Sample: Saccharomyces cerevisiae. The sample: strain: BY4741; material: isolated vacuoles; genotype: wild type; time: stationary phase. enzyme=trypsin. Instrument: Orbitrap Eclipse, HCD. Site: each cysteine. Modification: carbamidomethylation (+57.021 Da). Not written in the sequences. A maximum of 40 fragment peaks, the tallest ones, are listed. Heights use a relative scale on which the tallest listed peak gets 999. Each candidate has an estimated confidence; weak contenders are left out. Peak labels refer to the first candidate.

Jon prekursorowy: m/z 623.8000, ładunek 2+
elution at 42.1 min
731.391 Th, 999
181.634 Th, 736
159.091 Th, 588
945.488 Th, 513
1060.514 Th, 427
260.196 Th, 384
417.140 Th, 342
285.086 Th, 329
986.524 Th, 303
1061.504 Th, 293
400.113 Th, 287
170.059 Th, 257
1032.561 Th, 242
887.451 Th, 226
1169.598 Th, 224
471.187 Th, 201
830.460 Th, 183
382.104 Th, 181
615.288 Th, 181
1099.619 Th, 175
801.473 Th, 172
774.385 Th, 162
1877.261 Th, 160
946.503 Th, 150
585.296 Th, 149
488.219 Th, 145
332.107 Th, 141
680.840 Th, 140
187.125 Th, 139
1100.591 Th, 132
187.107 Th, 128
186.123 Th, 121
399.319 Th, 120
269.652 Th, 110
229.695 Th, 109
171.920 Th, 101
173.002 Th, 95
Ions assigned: [(260.20, "y2"), (731.39, "y7"), (830.46, "y8"), (945.49, "y9"), (1060.51, "y10"), (417.14, "b3"), (615.29, "precursor-17(2+)"), (159.09, "imm. W")]
Putative peptide: WDDVGGLDEIK
Posterior probability: 99%
Elemental formula: C55H83N13O20
Theoretical neutral mass: 1245.5877 Da
Precursor mass error: -1.8 ppm
Bonds covered: 5 of 10
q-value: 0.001
Organism: Saccharomyces cerevisiae
Observed mass: 1245.585 Da